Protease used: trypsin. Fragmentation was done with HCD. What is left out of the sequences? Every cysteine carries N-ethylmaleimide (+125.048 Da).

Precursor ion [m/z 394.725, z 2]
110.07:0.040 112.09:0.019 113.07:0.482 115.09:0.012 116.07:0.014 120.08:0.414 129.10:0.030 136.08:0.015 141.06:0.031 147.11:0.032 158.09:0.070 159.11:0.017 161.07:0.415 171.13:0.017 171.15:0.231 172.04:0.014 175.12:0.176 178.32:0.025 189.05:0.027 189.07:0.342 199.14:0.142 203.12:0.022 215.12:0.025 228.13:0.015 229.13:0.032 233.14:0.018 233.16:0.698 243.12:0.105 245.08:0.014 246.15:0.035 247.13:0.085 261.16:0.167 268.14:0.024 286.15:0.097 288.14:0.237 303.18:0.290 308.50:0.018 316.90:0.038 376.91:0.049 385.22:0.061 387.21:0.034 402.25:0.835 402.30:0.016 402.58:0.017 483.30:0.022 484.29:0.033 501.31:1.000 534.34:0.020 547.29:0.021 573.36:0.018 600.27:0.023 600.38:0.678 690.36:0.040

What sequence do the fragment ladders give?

With m/z 394.725 and charge 2+, the precursor has a neutral mass of 787.435 Da.

y-ion series, C-terminus onward, starting at 19.018 (water plus a proton):
y1 175.12: +156.10 = R
y2 246.15: +71.03 = A
y3 303.18: +57.03 = G
y4 402.25: +99.07 = V
y5 501.31: +99.06 = V
y6 600.38: +99.07 = V
MH+ - last y ion: 188.06 = a mass that would fit G + M, or S + T

b ions in order from the N-terminus, measured from a proton (1.007):
b2 189.07: +188.06 = a mass that would fit G + M, or S + T
b3 288.14: +99.07 = V
b4 387.21: +99.07 = V

Combined: [188.06]VVVGAR. These steps give only the mass of each gap.

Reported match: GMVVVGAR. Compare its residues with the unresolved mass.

Gap 188.06 -> GM (188.062)
Whole peptide: calculated 787.437 Da, measured 787.435.

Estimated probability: 99%
Ion assignments:
y5+	501.31
y4+	402.25
y6+	600.38
a2+	161.07
b2+	189.07
y3+	303.18
b3+	288.14
VV-CO internal	171.15
y1+	175.12
VV internal	199.14
y3-NH3+	286.15
y1-NH3+	158.09
y4-NH3+	385.22
y2+	246.15
b4+	387.21
y5-NH3+	484.29
y2-NH3+	229.13
imm R-NH3	112.09